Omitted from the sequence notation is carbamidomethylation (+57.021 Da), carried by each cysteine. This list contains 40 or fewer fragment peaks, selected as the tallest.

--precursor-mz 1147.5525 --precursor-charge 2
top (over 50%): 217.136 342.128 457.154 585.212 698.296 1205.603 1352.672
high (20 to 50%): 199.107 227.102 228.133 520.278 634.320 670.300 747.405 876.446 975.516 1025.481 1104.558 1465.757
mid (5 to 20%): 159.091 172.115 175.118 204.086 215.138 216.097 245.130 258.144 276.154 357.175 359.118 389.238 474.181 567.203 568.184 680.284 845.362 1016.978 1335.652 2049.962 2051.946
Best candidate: MIPEDDQIFTEVELNMLEK (very high, 99%)
PTMs: none | Formula: C100H160N22O35S2 | Calculated monoisotopic mass: 2293.0858 Da | Precursor error: +2.0 ppm | Share of listed intensity explained: 82% | Bond coverage: 12 of 18 | Protein match: Hypoxia up-regulated protein 1 (HYOU1, A0A671VD86) | Species: Sparus aurata | Measured neutral mass: 2293.090 Da | Order not fixed by the main ion series: M1-I2, P3-Q7, E18-K19
Annotation: y2+ at 276.154, y3+ at 389.238, y4+ at 520.278, y5+ at 634.320, y6+ at 747.405, y7+ at 876.446, y8+ at 975.516, y9+ at 1104.558, y10+ at 1205.603, y11+ at 1352.672, y12+ at 1465.757, y17+ at 2049.962, y17++ at 1025.481, b2+ at 245.130, y2-H2O+ at 258.144, y11-NH3+ at 1335.652, y17-NH3++ at 1016.978, a2+ at 217.136, int PE-CO at 199.107, int PE at 227.102, int LN at 228.133, int PED at 342.128, int DQI at 357.175, int DDQ at 359.118, int PEDD at 457.154, int PEDDQ at 585.212, int PEDDQI at 698.296

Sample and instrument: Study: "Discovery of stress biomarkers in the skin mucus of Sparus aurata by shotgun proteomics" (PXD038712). Organism of origin: Sparus aurata. The sample: material: skin mucus; treatment: hypoxia. Proteolysis: trypsin. Measured on Q Exactive.